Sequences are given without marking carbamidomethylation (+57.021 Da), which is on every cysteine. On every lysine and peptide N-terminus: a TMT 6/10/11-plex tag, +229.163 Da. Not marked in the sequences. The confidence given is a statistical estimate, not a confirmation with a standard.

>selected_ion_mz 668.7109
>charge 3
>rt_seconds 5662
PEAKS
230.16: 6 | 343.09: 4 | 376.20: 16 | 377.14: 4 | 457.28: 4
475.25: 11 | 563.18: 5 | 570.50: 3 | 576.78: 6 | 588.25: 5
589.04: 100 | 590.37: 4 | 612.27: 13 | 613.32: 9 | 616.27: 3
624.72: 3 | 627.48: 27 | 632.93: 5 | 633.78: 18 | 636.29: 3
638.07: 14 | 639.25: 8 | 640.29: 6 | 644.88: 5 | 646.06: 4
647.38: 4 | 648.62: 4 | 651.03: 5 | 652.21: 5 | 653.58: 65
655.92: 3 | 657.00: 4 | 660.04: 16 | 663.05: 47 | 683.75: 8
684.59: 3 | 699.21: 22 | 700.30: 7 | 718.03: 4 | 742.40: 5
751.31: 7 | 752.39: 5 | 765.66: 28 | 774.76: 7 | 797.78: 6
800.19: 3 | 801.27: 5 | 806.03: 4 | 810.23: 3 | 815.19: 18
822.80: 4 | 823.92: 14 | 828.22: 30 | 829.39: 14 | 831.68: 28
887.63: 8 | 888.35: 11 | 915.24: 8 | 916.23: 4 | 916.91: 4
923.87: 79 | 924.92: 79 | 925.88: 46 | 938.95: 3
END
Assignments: -
Candidates, best first: no peptide assigned
Neutral mass: 2003.111 Da

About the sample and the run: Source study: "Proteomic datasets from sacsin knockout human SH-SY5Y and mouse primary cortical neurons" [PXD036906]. Organism: Mus musculus. The enzyme used for digestion was trypsin. Fragmented by CID. The fragment scans are low resolution (about ±0.5 m/z).